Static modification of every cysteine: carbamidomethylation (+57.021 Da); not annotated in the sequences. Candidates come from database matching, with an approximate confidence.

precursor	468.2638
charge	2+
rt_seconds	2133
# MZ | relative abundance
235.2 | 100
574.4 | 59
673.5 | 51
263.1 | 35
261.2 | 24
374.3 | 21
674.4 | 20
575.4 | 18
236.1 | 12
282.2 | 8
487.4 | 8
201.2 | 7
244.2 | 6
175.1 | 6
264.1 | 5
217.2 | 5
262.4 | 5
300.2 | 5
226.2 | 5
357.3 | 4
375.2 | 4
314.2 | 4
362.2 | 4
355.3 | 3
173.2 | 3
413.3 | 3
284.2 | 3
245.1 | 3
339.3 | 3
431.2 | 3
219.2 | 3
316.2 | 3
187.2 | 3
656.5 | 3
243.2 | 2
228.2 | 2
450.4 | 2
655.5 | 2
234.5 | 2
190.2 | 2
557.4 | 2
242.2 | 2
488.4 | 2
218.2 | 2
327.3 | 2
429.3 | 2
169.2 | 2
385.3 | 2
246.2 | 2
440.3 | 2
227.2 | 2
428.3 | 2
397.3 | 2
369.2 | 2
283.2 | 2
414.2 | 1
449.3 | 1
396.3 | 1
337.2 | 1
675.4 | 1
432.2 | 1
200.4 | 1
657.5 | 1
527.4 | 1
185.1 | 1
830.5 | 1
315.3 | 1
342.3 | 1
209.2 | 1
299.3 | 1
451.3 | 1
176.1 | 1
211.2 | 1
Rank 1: DFVSILNK (firm)
Theoretical neutral mass: 934.5124 Da | Precursor error: +0.7 ppm | Explained intensity: 71% | Cleavages seen: 5 of 7 | Stretches of unproven order: D1-F2, N7-K8
Marked peaks:
- a2, 235.2
- y2-H2O, 243.2
- y2, 261.2
- b2, 263.1
- y3-NH3, 357.3
- b3, 362.2
- y3, 374.3
- y3 M+1, 375.2
- b4-H2O, 431.2
- y4, 487.4
- y4 M+1, 488.4
- y5-NH3, 557.4
- y5, 574.4
- y5 M+1, 575.4
- y6-H2O, 655.5
- y6-NH3, 656.5
- y6, 673.5
- y6 M+1, 674.4

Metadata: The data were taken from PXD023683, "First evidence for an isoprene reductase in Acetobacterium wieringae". Sample conditions: organism: enrichment culture (Acetobacterium wieringae and Comamonas sp.); material: cells; medium: H2/bicarbonate minimal medium; treatment: isoprene; time: 10 days. Digestion enzyme: trypsin. Fragmentation was carried out by HCD, with Orbitrap Fusion Lumos as the instrument. Low-resolution MS/MS; allow 0.5 m/z on fragment masses.